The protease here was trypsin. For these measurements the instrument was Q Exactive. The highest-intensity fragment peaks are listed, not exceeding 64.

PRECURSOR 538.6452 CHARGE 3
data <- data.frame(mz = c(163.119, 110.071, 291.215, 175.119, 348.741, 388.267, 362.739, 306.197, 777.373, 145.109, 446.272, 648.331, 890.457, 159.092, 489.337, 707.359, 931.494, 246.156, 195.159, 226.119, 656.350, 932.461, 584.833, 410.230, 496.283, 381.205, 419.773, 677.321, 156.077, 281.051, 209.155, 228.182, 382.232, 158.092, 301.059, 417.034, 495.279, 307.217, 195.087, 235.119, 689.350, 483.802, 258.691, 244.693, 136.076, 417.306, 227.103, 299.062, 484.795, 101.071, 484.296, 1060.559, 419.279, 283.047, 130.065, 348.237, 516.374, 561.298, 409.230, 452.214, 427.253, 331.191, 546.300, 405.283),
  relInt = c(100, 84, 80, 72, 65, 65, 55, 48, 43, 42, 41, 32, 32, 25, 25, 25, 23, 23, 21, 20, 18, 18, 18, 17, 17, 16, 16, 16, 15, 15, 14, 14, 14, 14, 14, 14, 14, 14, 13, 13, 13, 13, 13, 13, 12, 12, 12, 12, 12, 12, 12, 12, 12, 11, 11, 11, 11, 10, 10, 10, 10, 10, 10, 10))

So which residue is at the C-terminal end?
Arginine, i.e. R.

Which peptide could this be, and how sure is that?
(+144.10)-K(+144.10)HGLLESDVTAR
Reliability: 99%
Other candidates: none close

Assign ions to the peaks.
imm. H 110.071, y1 175.119, b4(2+) 362.739, b3(2+) 306.197, y7 777.373, cleaved tag 145.109, y4 446.272, y6 648.331, y8 890.457, y2 246.156, b8(2+) 584.833, b1(2+) 209.155, y1-17 158.092, b6(2+) 483.802, b1 417.306, y10 1060.559, b5(2+) 419.279, y5 561.298

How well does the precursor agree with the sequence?
A theoretical m/z of 538.6453 puts the error at -0.2 ppm.

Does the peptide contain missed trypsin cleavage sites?
The count is 1, after K1.

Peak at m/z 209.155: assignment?
m/z 209.155: b1(2+), the first residue (K), charge 2+.

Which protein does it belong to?
Spectrin alpha chain, erythrocytic 1 (Spta1, P08032), residues 726 to 737.